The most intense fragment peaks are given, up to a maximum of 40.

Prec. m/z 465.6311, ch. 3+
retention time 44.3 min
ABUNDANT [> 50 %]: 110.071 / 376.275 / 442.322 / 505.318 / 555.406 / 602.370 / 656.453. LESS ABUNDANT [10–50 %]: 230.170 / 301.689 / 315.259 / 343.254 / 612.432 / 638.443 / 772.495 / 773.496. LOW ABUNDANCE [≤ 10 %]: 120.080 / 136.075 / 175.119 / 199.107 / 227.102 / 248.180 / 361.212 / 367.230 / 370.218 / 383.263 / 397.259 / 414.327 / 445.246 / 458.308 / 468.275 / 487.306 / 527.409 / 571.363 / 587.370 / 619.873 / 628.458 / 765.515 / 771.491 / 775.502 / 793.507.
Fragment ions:
mz,ion
376.275,y(1)
505.318,y(2)
602.370,y(3)
301.689,y(3)++
370.218,y(4)++
343.254,b(1)
442.322,b(2)
555.406,b(3)
656.453,b(4)
793.507,b(5)
397.259,b(5)++
487.306,y(2)-H2O
361.212,y(4)-H2O++
468.275,y(6)-H2O++
638.443,b(4)-H2O
775.502,b(5)-H2O
315.259,a(1)
414.327,a(2)
527.409,a(3)
628.458,a(4)
765.515,a(5)
199.107,internal-PE-CO
227.102,internal-PE
110.071,immonium H
230.170,whole tag
Sequence: (tmt)-LVLTHPEK(tmt) - near certain
PTMs: a TMT 6/10/11-plex tag on the N-terminus and a TMT 6/10/11-plex tag on K8
Precursor mass error: +1.1 ppm
Cleavages seen: 7 of 7
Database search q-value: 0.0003
Protein: Protein disulfide-isomerase A4 (Pdia4, P08003)
Organism: Mus musculus
Observed mass: 1393.871 Da
Order not shown by the fragments: none

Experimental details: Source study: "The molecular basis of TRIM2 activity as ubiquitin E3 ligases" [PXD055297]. Organisms in this study: Homo sapiens and Mus musculus. Sample conditions: method: TMT isobaric labelling, high pH reversed-phase fractionation, nanoLC-MS/MS DDA; fraction: fraction 11. The digesting enzyme was trypsin. Precursor fragmentation: HCD.